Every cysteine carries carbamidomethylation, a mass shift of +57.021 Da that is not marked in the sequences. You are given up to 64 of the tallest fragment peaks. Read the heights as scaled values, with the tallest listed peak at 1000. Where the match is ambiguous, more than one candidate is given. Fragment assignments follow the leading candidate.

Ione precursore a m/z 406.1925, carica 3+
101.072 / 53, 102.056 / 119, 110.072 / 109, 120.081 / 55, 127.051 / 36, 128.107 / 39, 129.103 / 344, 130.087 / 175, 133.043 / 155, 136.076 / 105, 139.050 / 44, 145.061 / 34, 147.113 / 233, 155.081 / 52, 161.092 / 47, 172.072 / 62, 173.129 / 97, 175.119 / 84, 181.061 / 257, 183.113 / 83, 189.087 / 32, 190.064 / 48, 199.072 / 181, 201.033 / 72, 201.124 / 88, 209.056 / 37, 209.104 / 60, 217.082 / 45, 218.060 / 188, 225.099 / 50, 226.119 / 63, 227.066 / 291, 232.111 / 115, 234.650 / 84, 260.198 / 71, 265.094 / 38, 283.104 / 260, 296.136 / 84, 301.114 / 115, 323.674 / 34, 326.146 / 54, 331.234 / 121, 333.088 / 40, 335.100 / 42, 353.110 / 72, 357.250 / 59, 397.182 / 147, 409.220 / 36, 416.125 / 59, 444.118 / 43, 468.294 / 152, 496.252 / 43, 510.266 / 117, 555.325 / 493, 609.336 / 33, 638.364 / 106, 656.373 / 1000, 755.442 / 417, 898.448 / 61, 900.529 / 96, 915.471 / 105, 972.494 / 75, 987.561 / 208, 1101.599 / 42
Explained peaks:
147.113  y1 +K
260.198  y2 +L
331.234  y3 +A
468.294  y4 +H
234.650  y4^2
555.325  y5 +S
656.373  y6 +T
755.442  y7 +V
915.471  y8 +C
972.494  y9 +G
129.103  y1-18
130.087  y1-17
638.364  y6-18
898.448  y8-17
227.066  b2-18
444.118  b4-18
102.056  a1
217.082  a2
161.092  internal TS-28
173.129  internal VT-28
183.113  internal VT-18
189.087  internal TS
190.064  internal GC-28
201.124  internal VT
209.104  internal HA
218.060  internal GC
225.099  internal SH
296.136  internal SHA
326.146  internal TSH
333.088  internal DGC
397.182  internal TSHA
409.220  internal SHAL
110.072  imm(H)
133.043  imm(C(cam))
Call: EDGCVTSHALK [almost certain, 99%]
PTMs: only the fixed ones
Molecular formula: C49H81N15O19S
Theoretical neutral mass: 1215.5554 Da
Matched intensity: 68%
Source protein: Flagellar attachment zone protein 1 conserved domain-containing protein (1F7.250, Q586D0)
Protein's organism: Trypanosoma brucei

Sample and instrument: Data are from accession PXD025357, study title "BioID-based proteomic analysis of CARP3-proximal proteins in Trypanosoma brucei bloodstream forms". Sample origin: Trypanosoma brucei. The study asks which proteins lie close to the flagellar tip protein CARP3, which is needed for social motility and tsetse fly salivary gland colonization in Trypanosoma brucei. Experimental condition: material: cells; time: bloodstream form. Proteins were subjected to digestion with trypsin. The peptides were measured on Q Exactive. Note that fragments of known charge are reported as if singly charged.